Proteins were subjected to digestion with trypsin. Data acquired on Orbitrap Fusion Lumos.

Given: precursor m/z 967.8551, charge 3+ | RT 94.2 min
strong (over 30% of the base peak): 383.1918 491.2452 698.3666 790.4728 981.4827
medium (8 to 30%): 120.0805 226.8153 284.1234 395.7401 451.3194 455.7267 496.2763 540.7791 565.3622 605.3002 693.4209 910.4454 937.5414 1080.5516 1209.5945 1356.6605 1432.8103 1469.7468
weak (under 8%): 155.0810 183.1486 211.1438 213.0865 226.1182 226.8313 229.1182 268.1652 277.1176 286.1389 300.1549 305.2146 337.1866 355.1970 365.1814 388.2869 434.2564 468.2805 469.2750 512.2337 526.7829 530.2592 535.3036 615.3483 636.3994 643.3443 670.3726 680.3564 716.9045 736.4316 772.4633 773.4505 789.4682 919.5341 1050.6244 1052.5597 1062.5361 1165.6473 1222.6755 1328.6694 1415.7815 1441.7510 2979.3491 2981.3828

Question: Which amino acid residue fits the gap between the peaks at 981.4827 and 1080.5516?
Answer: A residue mass of 99.0684, that of valine (V), matches the observed gap of 99.0689.

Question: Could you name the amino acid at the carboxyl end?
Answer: Lysine, K.

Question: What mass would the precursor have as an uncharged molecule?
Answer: 2900.543 Da, where the mass equals 3 times (m/z − 1.00728).

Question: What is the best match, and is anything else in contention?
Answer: {"(+304.21)-ETYPDAVEFLPLGDLFPGANK(+304.21)": "very high"}

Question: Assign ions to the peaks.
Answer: 120.0805 imm(F); 155.0810 PG internal; 183.1486 LP-CO internal; 211.1438 LP internal; 213.0865 PD internal; 226.1182 PGA internal; 229.1182 VE internal; 268.1652 PLG internal; 277.1176 EF internal; 284.1234 PDA internal; 286.1389 DAV internal; 300.1549 AVE internal; 305.2146 cleaved tag; 383.1918 PDAV internal; 395.7401 y5++; 434.2564 b1+; 451.3194 y1+; 469.2750 y6++; 496.2763 PLGDL internal; 512.2337 PDAVE internal; 535.3036 b2+; 565.3622 y2+; 636.3994 y3+; 643.3443 PLGDLF internal; 670.3726 a3+; 680.3564 b3-H2O+; 693.4209 y4+; 698.3666 b3+; 716.9045 y11++; 773.4505 y12++; 790.4728 y5+; 910.4454 b5+; 937.5414 y6+; 981.4827 b6+; 1050.6244 y7+; 1052.5597 a7+; 1062.5361 b7-H2O+; 1080.5516 b7+; 1165.6473 y8+; 1209.5945 b8+; 1222.6755 y9+; 1328.6694 a9+; 1356.6605 b9+; 1415.7815 y11-NH3+; 1432.8103 y11+; 1441.7510 a10+; 1469.7468 b10+

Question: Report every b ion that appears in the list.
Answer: b1, b2, b3, b5, b6, b7, b8, b9 and b10.

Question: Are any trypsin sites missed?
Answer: Zero missed sites.